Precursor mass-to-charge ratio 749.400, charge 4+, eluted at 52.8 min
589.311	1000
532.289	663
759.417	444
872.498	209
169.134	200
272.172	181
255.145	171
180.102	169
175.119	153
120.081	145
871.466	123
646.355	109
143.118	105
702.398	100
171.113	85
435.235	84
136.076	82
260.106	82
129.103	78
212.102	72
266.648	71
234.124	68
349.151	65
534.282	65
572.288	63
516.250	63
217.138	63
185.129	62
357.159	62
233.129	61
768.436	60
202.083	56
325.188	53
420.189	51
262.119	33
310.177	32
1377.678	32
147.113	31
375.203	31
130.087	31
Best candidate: LASNFISPNITVHLQSEN(deam)GVLGLGPYPR, 60%; LASNFISPN(deam)ITVHLQSENGVLGLGPYPR, 15%; LASNFISPNITVHLQ(deam)SENGVLGLGPYPR, 10%; LASNFISPNITVHLQSENGVLGLGPYPR via the M+1 peak, 5%
Species: Homo sapiens
Ion assignments for the leading candidate: 120.081 is immonium F, 136.076 is immonium Y, 143.118 is int LG-28, 171.113 is int LG, 175.119 is y1, 185.129 is b2, 202.083 is int SN, 212.102 is int PN, 234.124 is int NF-28, 255.145 is y2-17, 262.119 is int NF, 266.648 is y4(2+), 272.172 is y2, 325.188 is int PNI, 349.151 is int SNF, 375.203 is int NFI, 420.189 is int ASNF, 435.235 is y3, 516.250 is b5-17, 532.289 is y4, 572.288 is y5-17, 589.311 is y5, 646.355 is b6, 702.398 is y6, 759.417 is y7, 872.498 is y8

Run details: Species sampled: Homo sapiens. For these spectra the fragmentation method was HCD.